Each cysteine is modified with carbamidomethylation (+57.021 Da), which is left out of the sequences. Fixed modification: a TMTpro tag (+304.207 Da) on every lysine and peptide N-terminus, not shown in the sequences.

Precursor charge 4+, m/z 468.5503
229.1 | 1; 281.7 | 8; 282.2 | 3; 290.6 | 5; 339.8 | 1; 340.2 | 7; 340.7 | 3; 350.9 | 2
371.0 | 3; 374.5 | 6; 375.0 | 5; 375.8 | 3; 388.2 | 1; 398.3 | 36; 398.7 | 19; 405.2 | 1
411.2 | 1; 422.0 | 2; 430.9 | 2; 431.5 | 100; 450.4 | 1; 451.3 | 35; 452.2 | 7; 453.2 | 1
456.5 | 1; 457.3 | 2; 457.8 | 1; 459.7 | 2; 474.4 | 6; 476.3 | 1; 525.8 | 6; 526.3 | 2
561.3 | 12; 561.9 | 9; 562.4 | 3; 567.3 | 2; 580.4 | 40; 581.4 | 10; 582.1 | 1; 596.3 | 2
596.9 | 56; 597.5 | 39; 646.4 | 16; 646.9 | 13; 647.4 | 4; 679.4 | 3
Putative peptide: KDVVAAVEK (confidence 0.99)
Modifications: only the fixed ones
Molecular formula: C66[13C]21H150N14[15N]6O23
Theoretical neutral mass: 1870.1709 Da
Mass error: +0.6 ppm
Bond coverage: 5 of 8
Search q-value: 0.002
Protein match: Nucleoside ABC transporter, periplasmic nucleoside-binding protein (KY5_5017, A0A291QF21)
Location: 336-344
Organism: Streptomyces formicae
Neutral mass: 1870.172 Da
Termini: one end was not made by the enzyme
Residues the ladder does not order: K1-V4
Ions assigned:
* 340.2 = y3²⁺
* 451.3 = y1
* 452.2 = y1+i
* 525.8 = b4²⁺
* 561.3 = b5²⁺
* 580.4 = y2
* 581.4 = y2+i
* 596.9 = b6²⁺
* 646.4 = b7²⁺
* 679.4 = y3

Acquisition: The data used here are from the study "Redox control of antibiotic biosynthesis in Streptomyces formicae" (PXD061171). In terms of species, the sample is from Streptomyces formicae. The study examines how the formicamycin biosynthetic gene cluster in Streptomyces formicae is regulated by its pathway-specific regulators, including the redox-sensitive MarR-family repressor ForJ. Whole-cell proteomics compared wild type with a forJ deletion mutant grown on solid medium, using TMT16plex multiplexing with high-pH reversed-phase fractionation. The sample was digested using trypsin. Fragmentation was carried out by CID, with Orbitrap Eclipse as the instrument. Fragment m/z values are accurate only to about 0.5.